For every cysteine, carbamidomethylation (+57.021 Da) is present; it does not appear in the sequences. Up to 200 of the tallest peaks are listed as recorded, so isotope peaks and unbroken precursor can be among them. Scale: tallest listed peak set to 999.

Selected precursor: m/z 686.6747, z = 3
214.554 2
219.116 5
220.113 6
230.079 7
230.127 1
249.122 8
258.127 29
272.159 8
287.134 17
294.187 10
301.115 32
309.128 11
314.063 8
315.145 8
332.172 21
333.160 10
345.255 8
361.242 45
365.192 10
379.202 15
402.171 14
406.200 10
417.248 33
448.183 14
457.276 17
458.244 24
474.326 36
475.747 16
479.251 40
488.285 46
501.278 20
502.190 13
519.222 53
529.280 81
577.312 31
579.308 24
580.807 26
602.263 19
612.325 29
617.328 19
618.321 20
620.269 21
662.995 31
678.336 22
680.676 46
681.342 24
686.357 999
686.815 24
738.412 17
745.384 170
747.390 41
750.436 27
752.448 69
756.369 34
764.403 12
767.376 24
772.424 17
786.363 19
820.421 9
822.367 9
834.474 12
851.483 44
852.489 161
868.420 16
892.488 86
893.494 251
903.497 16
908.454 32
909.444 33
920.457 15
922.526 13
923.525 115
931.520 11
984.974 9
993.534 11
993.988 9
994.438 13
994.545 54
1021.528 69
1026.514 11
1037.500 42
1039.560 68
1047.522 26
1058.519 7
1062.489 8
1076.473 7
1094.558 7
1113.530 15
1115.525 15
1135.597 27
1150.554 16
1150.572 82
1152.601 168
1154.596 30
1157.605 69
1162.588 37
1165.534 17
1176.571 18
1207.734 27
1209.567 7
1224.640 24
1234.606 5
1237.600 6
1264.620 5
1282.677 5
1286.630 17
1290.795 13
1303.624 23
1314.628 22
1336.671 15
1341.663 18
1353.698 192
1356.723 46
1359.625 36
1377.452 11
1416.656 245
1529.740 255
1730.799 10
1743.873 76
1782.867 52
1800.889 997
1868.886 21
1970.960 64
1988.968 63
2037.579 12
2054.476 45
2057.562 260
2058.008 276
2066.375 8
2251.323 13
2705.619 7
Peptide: AWGK(hib)IGGHGAEYGAEALER
Match probability: 90%
PTMs: hydroxyisobutyrylation on K4
Explained intensity: 39%
Bond coverage: 13 of 18
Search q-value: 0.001
Precursor neutral mass: 2057.002 Da
Termini: one end was not made by the enzyme
Stretches of unproven order: G7-G9, G13-A14, L17-R19
Peak assignments:
| m/z | ion |
|---|---|
| 230.127 | a2 |
| 258.127 | b2 |
| 287.134 | y2-NH3 |
| 315.145 | b3 |
| 365.192 | int. IGGH |
| 417.248 | y3 |
| 458.244 | int. WGK(hib) |
| 475.747 | b9++ |
| 488.285 | y4 |
| 529.280 | b4 |
| 617.328 | y5 |
| 662.995 | y18+++ |
| 680.676 | p-H2O+++ |
| 745.384 | y7 |
| 756.369 | y15-H2O++ |
| 908.454 | y8 |
| 984.974 | y18-H2O++ |
| 993.534 | a10 |
| 993.988 | y18++ |
| 1021.528 | b10 |
| 1037.500 | y9 |
| 1150.572 | b11 |
| 1359.625 | y13 |
| 1416.656 | y14 |
| 1529.740 | y15 |
| 1743.873 | y16 |
| 1782.867 | y17-H2O |
| 1800.889 | y17 |
| 2058.008 | p |

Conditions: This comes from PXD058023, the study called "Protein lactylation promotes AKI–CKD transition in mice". The sample derives from Mus musculus. Recorded for this sample: material: kidney. Proteolysis was carried out with trypsin. Instrument used: timsTOF Pro. Peaks come from MaxQuant's processed lists, in which most multiply charged fragments are given as 1+.